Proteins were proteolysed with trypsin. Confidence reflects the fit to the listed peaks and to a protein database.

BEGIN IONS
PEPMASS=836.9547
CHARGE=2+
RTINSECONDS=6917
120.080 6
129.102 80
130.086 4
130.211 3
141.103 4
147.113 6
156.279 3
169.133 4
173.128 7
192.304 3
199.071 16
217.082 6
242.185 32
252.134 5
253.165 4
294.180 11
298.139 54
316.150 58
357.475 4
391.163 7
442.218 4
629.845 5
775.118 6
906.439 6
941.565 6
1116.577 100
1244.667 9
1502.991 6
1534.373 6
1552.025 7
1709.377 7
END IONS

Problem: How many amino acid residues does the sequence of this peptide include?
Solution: It has 15 residues.

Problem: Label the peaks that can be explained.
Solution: y1 +K (147.113) | y2 +F (294.180) | y8 (906.439) | y10 +PL (1116.577) | y11 +K (1244.667) | b2 +ES (217.082) | b3 +V (316.150) | y1-H2O (129.102) | y1-NH3 (130.086) | b2-H2O (199.071) | b3-H2O (298.139) | LK internal (242.185) | immonium F (120.080)

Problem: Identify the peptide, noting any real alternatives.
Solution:
- ESVLKPLNQNANAFK (prob. 0.99)

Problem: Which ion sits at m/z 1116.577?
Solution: The peak at m/z 1116.577 belongs to y10, i.e. the last 10 residues (PLNQNANAFK), charge 1+.

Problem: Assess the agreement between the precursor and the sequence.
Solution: The theoretical value, m/z 836.9545, yields a relative error of +0.3 ppm.

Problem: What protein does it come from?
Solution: DNA polymerase III subunit gamma/tau (dnaX, A0ABD7CCP8, Helicobacter pylori), residues 352 to 366.